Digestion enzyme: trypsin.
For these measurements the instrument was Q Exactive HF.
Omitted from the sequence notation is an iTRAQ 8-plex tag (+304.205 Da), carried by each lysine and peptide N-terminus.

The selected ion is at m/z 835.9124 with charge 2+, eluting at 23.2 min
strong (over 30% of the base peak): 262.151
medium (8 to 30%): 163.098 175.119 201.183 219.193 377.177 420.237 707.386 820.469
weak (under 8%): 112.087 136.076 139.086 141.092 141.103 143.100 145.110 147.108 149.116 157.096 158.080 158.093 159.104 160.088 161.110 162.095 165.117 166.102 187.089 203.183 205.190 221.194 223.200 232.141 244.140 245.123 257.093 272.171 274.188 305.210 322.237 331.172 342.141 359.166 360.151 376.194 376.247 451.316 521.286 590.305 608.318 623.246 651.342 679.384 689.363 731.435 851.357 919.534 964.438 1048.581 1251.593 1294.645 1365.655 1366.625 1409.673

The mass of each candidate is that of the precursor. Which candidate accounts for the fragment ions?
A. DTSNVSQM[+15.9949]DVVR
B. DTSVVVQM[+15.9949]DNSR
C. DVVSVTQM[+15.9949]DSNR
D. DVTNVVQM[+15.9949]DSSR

B, sequence DTSVVVQM[+15.9949]DNSR. Matching b and y ions: 6 for A, 10 for B, 4 for C and 5 for D.

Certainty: 90%
Interpreted peaks:
- 112.087: Imm-R-NH3
- 158.093: y1-NH3
- 175.119: y1
- 244.140: y2-H2O
- 245.123: y2-NH3
- 262.151: y2
- 305.210: cleaved tag
- 359.166: y3-NH3
- 376.194: y3
- 420.237: b1
- 521.286: b2
- 590.305: b3-H2O
- 608.318: b3
- 707.386: b4
- 964.438: y8
- 1251.593: y11
- 1409.673: b10